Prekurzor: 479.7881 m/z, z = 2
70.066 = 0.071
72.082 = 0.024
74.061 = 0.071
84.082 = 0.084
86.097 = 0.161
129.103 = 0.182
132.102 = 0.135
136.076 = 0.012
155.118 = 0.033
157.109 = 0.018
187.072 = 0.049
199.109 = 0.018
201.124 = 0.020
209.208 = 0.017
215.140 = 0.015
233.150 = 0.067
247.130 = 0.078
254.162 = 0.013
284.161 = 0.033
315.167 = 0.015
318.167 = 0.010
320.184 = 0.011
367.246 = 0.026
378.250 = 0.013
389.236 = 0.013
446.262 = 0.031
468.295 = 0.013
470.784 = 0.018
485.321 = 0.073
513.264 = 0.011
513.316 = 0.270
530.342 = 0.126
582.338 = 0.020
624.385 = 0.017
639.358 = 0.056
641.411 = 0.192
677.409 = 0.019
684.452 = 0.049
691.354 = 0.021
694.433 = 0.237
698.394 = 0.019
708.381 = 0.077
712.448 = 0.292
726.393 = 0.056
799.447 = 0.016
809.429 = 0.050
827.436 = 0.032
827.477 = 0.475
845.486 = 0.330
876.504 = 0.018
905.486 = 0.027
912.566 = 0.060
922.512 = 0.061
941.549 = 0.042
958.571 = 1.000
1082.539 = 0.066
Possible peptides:
1) RVSAVKADL [high]
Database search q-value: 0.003
Order not shown by the fragments: R1-V5
Labelled peaks: {"132.102": "y(1) +L", "247.130": "y(2) +D", "318.167": "y(3) +A", "446.262": "y(4) +K", "513.316": "b(5)", "641.411": "b(6) +K", "712.448": "b(7) +A", "827.477": "b(8) +D", "624.385": "b(6)-NH3", "694.433": "b(7)-H2O", "485.321": "a(5)", "684.452": "a(7)", "470.784": "prec-H2O^2", "958.571": "prec", "315.167": "KAD internal", "72.082": "immonium V", "84.082": "immonium K-NH3", "86.097": "immonium L/I"}

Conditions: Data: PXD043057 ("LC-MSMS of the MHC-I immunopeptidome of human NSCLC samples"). The biological material was derived from Homo sapiens. Sample details: material: lung tumor tissue; clinical group: non-small cell lung carcinoma; extract: MHC class I immunoprecipitation (W6/32), eluted peptides. The peptides went into the measurement without being digested by a protease. Data acquired on orbitrap.